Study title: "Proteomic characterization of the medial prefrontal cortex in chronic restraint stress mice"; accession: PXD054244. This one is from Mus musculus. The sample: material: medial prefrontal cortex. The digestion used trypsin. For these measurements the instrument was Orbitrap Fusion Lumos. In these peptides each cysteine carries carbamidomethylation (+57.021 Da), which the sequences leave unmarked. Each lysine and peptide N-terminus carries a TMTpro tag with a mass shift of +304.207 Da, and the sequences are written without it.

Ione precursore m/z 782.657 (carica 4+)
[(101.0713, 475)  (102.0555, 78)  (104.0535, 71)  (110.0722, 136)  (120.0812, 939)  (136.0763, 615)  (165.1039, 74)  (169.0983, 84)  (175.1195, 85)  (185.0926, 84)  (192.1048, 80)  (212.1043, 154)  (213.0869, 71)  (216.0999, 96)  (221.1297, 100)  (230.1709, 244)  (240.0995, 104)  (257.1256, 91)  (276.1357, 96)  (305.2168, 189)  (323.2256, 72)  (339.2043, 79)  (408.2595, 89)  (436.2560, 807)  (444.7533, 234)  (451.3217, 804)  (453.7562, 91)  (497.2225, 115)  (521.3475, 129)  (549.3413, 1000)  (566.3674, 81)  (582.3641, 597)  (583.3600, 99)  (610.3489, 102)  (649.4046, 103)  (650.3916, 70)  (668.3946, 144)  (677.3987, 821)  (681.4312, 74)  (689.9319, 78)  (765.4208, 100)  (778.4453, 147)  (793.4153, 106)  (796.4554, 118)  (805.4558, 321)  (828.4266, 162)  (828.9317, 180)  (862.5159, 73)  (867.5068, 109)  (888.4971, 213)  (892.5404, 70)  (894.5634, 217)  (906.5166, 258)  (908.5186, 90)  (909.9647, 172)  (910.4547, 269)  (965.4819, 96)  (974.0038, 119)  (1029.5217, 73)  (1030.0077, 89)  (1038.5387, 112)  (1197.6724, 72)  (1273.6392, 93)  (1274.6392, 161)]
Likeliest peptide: MIQQTFQQYASLREEECVMK (99%)
Mods: only the fixed ones; Theoretical neutral mass: 3126.5797 Da; Intensity explained: 67%; Bond coverage: 11 of 19; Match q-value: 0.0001; Protein: Protein-tyrosine kinase 2-beta (Ptk2b, Q9QVP9); Location: 230-249; Organism: Mus musculus; Measured neutral mass: 3126.599 Da
Fragment assignments:
549.34 b2
120.08 imm F
677.40 b3
436.26 b1
451.32 y1
136.08 imm Y
582.36 y2
101.07 imm Q
805.46 b4
906.52 b5
888.50 b5-18
305.22 whole tag
828.93 y11(2+)+i
909.96 y12(2+)
828.43 y11(2+)
521.35 a2
974.00 y13(2+)
649.40 a3
965.48 y13-17(2+)
276.14 internal FQ
1273.64 b18(2+)
257.13 internal QQ
408.26 a1
102.06 imm E
681.43 y3
104.05 imm M